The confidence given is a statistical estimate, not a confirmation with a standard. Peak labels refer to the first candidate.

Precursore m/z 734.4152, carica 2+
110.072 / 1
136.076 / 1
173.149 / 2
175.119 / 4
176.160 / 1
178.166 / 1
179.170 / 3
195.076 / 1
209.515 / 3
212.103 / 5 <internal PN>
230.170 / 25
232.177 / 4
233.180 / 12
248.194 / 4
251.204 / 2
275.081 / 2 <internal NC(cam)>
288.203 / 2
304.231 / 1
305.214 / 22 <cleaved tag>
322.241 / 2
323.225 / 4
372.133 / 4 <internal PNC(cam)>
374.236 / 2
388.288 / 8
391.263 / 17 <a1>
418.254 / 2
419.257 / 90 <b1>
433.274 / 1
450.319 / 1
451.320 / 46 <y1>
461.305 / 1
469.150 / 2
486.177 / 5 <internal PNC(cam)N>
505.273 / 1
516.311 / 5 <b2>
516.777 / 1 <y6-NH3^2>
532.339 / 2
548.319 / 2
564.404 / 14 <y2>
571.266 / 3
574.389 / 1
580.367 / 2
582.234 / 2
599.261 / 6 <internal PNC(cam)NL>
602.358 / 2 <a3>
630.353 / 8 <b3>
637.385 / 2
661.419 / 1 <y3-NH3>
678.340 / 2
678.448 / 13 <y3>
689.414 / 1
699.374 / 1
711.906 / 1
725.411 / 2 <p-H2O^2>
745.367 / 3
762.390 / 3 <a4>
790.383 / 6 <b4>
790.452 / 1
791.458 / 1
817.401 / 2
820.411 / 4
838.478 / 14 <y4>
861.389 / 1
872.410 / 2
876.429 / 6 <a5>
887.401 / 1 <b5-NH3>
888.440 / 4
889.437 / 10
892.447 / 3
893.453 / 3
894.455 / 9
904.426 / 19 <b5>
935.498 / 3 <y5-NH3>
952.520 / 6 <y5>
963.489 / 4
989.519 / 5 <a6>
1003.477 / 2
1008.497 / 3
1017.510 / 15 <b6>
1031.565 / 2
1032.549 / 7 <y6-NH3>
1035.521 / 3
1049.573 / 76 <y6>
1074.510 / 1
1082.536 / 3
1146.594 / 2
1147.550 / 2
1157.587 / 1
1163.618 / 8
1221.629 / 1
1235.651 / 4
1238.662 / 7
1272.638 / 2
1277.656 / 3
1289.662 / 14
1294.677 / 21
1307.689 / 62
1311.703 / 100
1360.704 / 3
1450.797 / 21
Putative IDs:
1) (tmtpro)-NPNC(cam)NLK(tmtpro) [high]
Modifications: a TMTpro tag on the N-terminus, carbamidomethylation on C4 and a TMTpro tag on K7 | Monoisotopic mass: 1466.8161 Da | Mass error: -0.2 ppm | Share of listed intensity explained: 49% | From protein: Ribonuclease inhibitor (LOC103051859, A0A9F2RBE4) | Position in protein: 461-467 | Protein's organism: Python bivittatus | Residues the ladder does not order: none

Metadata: The sample is from Python bivittatus. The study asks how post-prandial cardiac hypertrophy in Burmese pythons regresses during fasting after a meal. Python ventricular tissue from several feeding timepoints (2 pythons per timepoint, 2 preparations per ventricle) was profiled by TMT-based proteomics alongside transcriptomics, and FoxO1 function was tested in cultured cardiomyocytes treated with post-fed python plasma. Recorded for this sample: material: heart ventricle tissue; mixed: pooled feeding timepoints (TMT multiplex). The protease used was trypsin. These spectra were measured on Q Exactive HF-X. The software merged each recognised isotope cluster into one peak at charge 1.